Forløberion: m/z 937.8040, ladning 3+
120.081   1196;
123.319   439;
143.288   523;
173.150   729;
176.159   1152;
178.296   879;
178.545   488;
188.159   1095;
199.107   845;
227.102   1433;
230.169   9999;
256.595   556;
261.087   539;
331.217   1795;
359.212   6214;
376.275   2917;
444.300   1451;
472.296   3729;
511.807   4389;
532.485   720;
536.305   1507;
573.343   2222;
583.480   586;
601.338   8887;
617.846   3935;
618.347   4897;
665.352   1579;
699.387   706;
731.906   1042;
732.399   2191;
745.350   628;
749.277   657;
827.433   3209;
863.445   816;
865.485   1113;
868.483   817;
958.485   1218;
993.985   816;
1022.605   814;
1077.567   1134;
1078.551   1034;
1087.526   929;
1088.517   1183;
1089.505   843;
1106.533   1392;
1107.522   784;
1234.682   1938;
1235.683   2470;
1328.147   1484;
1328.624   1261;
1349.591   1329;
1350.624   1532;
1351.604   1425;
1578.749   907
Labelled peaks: 376.275 y(1) +K[TMT6plex]; 536.305 y(2) +C[Carbamidomethyl]; 665.352 y(3) +E; 1022.605 y(4) +K[TMT6plex]; 511.807 y(4)^2; 1234.682 y(6) +PD; 617.846 y(6)^2; 731.906 y(8)^2 +VE; 359.212 b(1) +[TMT6plex]-E; 472.296 b(2) +L; 601.338 b(3) +E; 827.433 b(5) +PE; 1087.526 b(7) +ME; 331.217 a(1); 444.300 a(2); 573.343 a(3); 199.107 internal EP-CO; 227.102 internal EP; 261.087 internal EM; 699.387 internal EPDK[TMT6plex]; 749.277 internal PEMEFD; 120.081 imm(F); 230.169 tag ion; 618.347 y(6)^2+i; 1235.683 y(6)+i
Putative peptide: [TMT6plex]-ELEPEMEFDVEPDK[TMT6plex]EC[Carbamidomethyl]K[TMT6plex]
How sure: 99%
Mods: a TMT 6/10/11-plex tag on the N-terminus, a TMT 6/10/11-plex tag on K14, carbamidomethylation on C16 and a TMT 6/10/11-plex tag on K17
Molecular formula: C114[13C]12H198N23[15N]3O41S2
Share of listed intensity explained: 70%
From protein: Pinin (Pnn, O35691)
Protein positions: 423-439
Organism: Mus musculus
Residues whose order the peaks leave open: P4-E5, M6-E7, F8-D9, V10-E11, P12-D13

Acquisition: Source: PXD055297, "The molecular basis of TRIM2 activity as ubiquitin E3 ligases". The study's record names Homo sapiens and Mus musculus. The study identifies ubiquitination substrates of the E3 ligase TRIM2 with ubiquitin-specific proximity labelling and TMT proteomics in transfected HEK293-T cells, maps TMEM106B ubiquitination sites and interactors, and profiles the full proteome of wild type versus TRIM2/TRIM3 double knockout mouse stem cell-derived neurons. The peptides come from proteins digested with trypsin. Ion dissociation was performed by HCD.